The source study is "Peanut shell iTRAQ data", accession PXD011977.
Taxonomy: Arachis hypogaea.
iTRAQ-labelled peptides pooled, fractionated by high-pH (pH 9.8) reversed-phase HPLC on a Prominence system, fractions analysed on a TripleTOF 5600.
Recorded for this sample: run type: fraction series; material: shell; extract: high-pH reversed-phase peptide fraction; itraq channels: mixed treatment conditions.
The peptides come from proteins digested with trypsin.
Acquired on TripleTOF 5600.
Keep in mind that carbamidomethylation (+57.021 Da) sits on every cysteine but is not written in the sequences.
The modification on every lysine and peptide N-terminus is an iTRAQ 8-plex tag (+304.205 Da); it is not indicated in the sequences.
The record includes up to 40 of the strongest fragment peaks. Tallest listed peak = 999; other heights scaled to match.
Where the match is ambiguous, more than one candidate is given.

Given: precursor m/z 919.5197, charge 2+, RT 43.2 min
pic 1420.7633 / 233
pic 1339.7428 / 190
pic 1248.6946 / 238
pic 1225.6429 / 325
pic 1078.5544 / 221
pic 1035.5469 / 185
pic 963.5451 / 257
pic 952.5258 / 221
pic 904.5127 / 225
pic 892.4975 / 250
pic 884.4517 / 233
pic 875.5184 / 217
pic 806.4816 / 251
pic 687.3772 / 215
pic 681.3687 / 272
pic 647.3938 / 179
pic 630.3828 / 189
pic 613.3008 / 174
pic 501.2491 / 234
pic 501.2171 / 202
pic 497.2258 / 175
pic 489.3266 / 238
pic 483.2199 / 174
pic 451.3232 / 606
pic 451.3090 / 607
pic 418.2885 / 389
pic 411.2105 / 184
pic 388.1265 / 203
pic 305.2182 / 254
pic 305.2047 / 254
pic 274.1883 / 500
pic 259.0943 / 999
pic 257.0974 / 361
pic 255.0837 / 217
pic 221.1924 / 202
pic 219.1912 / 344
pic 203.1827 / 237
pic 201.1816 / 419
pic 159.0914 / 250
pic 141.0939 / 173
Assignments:
y2	274.1883
y10	1078.5544
y14	1420.7633
b1	418.2885
b2	489.3266
b4	647.3938
b6	875.5184
Best hit: LATGIDVSVFAADVR [90%]
Modifications: only the fixed ones | Cleavages seen: 6 of 14 | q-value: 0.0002 | Observed mass: 1837.025 Da | Stretches of unproven order: T3-G4, V7-D13, V14-R15